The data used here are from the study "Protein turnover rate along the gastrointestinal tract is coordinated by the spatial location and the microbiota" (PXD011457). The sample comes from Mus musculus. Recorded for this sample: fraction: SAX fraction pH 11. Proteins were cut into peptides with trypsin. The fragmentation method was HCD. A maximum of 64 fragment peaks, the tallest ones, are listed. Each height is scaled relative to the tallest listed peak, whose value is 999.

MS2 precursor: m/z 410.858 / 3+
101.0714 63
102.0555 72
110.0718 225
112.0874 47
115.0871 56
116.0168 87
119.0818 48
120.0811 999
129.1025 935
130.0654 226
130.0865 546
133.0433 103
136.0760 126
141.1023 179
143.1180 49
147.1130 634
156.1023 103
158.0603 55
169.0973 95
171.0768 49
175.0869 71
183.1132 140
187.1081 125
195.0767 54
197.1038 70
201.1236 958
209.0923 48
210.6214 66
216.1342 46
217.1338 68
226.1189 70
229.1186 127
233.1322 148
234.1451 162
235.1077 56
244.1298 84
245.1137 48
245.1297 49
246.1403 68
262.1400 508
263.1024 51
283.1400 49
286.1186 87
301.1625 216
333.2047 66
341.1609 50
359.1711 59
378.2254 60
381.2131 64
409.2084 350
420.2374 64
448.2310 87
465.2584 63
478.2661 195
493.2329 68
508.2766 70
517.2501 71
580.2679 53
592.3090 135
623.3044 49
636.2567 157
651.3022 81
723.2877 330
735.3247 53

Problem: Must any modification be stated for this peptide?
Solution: Yes. Present: carbamidomethylation on C5.

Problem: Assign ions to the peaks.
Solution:
112.0874,immonium R-NH3
120.0811,immonium F
129.1025,y1-H2O
130.0865,y1-NH3
133.0433,immonium C(cam)
147.1130,y1
244.1298,y2-H2O
245.1137,y2-NH3
262.1400,y2
301.1625,b3
409.2084,y3
420.2374,a4
448.2310,b4
508.2766,y4
623.3044,y5
723.2877,b6

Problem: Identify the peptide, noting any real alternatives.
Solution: SGRFC(cam)DVFDK (prob. 99%)

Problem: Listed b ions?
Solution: b3, b4 and b6.